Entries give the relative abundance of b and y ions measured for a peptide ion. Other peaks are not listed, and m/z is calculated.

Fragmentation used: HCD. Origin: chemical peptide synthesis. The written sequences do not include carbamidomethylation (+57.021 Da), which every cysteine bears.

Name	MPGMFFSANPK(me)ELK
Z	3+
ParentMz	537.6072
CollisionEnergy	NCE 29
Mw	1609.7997
mz,RelativeIntensity,assignment
147.113,11,y1
229.101,8,b2
260.197,23,y2
286.122,23,b3
314.705,5,y5^2
417.162,1,b4
450.761,8,y8^2
524.295,21,y9^2
564.231,1,b5
597.830,45,y10^2
628.403,26,y5
663.350,18,y11^2
676.312,11,b12^2
691.860,68,y12^2
711.299,1,b6
740.387,100,y13^2
742.446,12,y6
813.483,12,y7
900.515,29,y8
1047.583,21,y9
1194.652,12,y10
//

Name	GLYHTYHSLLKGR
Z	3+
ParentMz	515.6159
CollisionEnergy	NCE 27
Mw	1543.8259
mz,RelativeIntensity,assignment
171.113,13,b2
175.119,4,y1
232.140,9,y2
293.705,4,y5^2
334.176,4,b3
337.221,30,y6^2
360.235,26,y3
405.751,17,y7^2
436.706,35,b7^2
473.319,52,y4
480.222,39,b8^2
487.283,13,y8^2
536.764,17,b9^2
537.806,70,y9^2
572.283,4,b5
586.404,26,y5
593.306,9,b10^2
606.336,100,y10^2
673.436,48,y6
687.867,100,y11^2
810.494,4,y7
872.405,9,b7
973.558,4,y8
1074.605,9,y9
//

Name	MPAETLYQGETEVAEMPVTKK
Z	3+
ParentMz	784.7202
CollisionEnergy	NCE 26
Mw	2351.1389
mz,RelativeIntensity,assignment
147.113,15,y1
229.101,10,b2
275.208,6,y2
300.138,16,b3
376.255,14,y3
429.180,15,b4
452.252,15,y8^2
501.786,12,y9^2
530.228,10,b5
566.308,5,y10^2
572.377,59,y5
616.831,19,y11^2
643.312,30,b6
681.353,6,y12^2
703.417,44,y6
709.863,18,y13^2
773.893,11,y14^2
806.375,21,b7
832.460,49,y7
855.424,40,y15^2
903.497,100,y8
911.966,26,y16^2
934.434,29,b8
962.490,54,y17^2
991.455,14,b9
1002.565,44,y9
1027.012,30,y18^2
1062.530,36,y19^2
1103.524,4,b20^2
1111.057,31,y20^2
1120.498,20,b10
1131.608,24,y10
1232.656,21,y11
1350.588,24,b12
1361.698,5,y12
1418.720,18,y13
1449.657,5,b13
//

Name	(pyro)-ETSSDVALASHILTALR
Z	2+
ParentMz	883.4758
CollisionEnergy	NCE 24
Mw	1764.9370
mz,RelativeIntensity,assignment
175.119,19,y1
288.203,7,y2
300.119,4,b3
359.240,13,y3
460.288,21,y4
491.296,5,y9^2
502.178,41,b5
547.838,15,y10^2
573.372,34,y5
583.356,30,y11^2
601.246,67,b6
632.890,46,y12^2
672.284,99,b7
686.456,22,y6
690.404,11,y13^2
704.359,5,b14^2
733.920,5,y14^2
777.436,7,y15^2
785.368,36,b8
823.515,37,y7
856.405,23,b9
910.547,73,y8
943.437,5,b10
981.584,100,y9
1080.496,10,b11
1094.668,50,y10
1165.705,64,y11
1193.580,20,b12
1264.774,6,y12
1306.664,14,b13
1407.711,8,b14
1478.749,4,b15
1591.833,8,b16
//

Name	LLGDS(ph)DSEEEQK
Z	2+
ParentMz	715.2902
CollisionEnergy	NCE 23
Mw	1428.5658
mz,RelativeIntensity,assignment
147.113,8,y1
227.175,50,b2
275.171,12,y2
284.197,5,b3
399.224,10,b4
404.214,9,y3
533.257,11,y4
602.206,32,y10^2
658.748,41,y11^2
662.299,5,y5
681.249,5,b6
749.331,10,y6
864.358,8,y7
897.324,3,b8
1026.366,4,b9
1031.356,12,y8
1146.383,6,y9
1155.409,7,b10
1203.405,100,y10
1283.468,5,b11
1316.489,3,y11
//

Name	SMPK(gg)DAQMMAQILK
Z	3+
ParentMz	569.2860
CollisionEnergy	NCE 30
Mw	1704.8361
mz,RelativeIntensity,assignment
147.113,8,y1
219.080,11,b2
260.197,8,y2
352.212,1,y6^2
373.281,4,y3
501.340,4,y4
572.377,17,y5
695.863,4,y11^2
703.417,19,y6
744.389,100,y12^2
834.458,15,y7
872.393,2,b7
962.516,2,y8
1003.434,1,b8
1033.553,1,y9
1148.580,5,y10
//

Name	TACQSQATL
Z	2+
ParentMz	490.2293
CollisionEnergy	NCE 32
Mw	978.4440
mz,RelativeIntensity,assignment
132.102,96,y1
173.092,61,b2
233.150,100,y2
333.123,21,b3
461.181,19,b4
548.213,14,b5
676.272,24,b6
747.309,22,b7
//